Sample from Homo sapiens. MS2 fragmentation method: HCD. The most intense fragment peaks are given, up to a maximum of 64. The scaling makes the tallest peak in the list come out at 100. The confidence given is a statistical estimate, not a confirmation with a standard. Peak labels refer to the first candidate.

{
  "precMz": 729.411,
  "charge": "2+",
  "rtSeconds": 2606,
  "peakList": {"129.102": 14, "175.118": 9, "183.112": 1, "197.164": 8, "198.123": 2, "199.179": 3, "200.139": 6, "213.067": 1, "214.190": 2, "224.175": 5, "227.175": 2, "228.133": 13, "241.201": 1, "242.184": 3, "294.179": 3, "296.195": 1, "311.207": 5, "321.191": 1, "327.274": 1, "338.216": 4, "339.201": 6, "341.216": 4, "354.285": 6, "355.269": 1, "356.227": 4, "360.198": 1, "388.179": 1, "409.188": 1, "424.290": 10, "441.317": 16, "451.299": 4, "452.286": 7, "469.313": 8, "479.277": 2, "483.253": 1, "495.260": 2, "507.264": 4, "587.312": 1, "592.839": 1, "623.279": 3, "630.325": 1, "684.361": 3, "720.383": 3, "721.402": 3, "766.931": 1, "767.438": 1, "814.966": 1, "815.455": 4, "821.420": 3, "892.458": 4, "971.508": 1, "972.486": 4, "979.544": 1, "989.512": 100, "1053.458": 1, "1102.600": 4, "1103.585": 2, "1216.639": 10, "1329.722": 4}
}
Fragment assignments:
m/z 175.12: y(1)
m/z 360.20: y(3)
m/z 507.26: y(4)
m/z 720.38: y(6)
m/z 821.42: y(7)
m/z 892.46: y(8)
m/z 989.51: y(9)
m/z 495.26: y(9)^2
m/z 1102.60: y(10)
m/z 1216.64: y(11)
m/z 1329.72: y(12)
m/z 242.18: b(2)
m/z 356.23: b(3)
m/z 469.31: b(4)
m/z 971.51: y(9)-H2O
m/z 972.49: y(9)-NH3
m/z 224.18: b(2)-H2O
m/z 338.22: b(3)-H2O
m/z 339.20: b(3)-NH3
m/z 451.30: b(4)-H2O
m/z 452.29: b(4)-NH3
m/z 214.19: a(2)
m/z 441.32: a(4)
m/z 200.14: internal LN-CO
m/z 228.13: internal LN
m/z 341.22: internal LNI
m/z 483.25: internal PATNV
m/z 630.33: internal PATNVF
Candidate: KLNIPATNVFANR
Estimated confidence: near certain, 99%
Could also be: none in contention
PTMs: none
Monoisotopic mass: 1456.8150 Da
Share of listed intensity explained: 72%
Cleavages seen: 10 of 12
Precursor neutral mass: 1456.807 Da